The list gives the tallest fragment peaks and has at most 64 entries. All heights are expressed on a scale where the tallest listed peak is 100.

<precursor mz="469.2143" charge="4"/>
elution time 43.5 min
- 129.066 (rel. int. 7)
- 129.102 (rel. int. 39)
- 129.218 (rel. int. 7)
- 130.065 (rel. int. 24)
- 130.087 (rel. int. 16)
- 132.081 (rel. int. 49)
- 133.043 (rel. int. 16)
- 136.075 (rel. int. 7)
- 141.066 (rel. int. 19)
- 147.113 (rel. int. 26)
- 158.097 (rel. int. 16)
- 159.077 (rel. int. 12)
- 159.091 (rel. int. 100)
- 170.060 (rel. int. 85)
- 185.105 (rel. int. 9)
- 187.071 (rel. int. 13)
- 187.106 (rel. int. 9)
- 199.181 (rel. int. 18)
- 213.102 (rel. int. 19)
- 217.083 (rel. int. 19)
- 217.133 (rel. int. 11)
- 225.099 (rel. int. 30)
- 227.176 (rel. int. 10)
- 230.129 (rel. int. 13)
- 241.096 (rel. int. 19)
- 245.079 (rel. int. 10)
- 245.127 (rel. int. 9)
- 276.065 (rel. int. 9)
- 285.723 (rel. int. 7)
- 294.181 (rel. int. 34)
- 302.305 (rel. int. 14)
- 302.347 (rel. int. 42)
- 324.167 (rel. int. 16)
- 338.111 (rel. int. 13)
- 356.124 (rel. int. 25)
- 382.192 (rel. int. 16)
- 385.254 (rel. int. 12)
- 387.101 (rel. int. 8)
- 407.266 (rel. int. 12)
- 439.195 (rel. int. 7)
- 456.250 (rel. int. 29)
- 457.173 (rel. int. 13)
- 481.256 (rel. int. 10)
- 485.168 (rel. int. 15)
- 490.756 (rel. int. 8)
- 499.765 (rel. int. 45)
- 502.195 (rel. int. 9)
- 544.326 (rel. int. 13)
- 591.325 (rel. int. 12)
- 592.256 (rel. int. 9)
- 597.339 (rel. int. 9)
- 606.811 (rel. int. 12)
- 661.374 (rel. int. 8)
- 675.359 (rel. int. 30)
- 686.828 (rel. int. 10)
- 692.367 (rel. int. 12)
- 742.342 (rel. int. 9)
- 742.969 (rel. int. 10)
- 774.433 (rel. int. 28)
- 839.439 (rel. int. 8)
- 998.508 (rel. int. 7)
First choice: WADEC(cam)DVSHVMHLFK, high
Mods: carbamidomethylation on C5; Chemical formula: C83H120N22O24S2; Calculated mass: 1872.8287 Da; Intensity explained: 44%; Backbone bonds with an ion: 10 of 14; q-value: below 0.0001; From protein: A-type flavoprotein lateral transfer candidate (QR46_4521, A0A132NN50); Location: 166-180; Organism: Giardia duodenalis; Precursor neutral mass: 1872.828 Da
Fragment annotation: 147.113 (y1) | 294.181 (y2) | 407.266 (y3) | 544.326 (y4) | 675.359 (y5) | 774.433 (y6) | 456.250 (y7²⁺) | 499.765 (y8²⁺) | 606.811 (y10²⁺) | 686.828 (y11²⁺) | 502.195 (b4) | 129.102 (y1-H2O) | 130.087 (y1-NH3) | 490.756 (y8-H2O²⁺) | 742.342 (y12-H2O²⁺) | 230.129 (a2) | 324.167 (internal VSH) | 382.192 (internal MHL) | 439.195 (internal DVSH) | 481.256 (internal VMHL) | 133.043 (C(cam) immonium) | 159.091 (W immonium)

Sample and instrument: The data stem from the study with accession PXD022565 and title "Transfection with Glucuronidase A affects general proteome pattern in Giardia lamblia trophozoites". In terms of species, the sample is from Giardia duodenalis assemblage B. The sample: strain: WBC6; material: trophozoites; genotype: wild type (untransfected); medium: modified TYI-S-33. Proteolysis: trypsin. Acquisition: HCD on Q Exactive HF.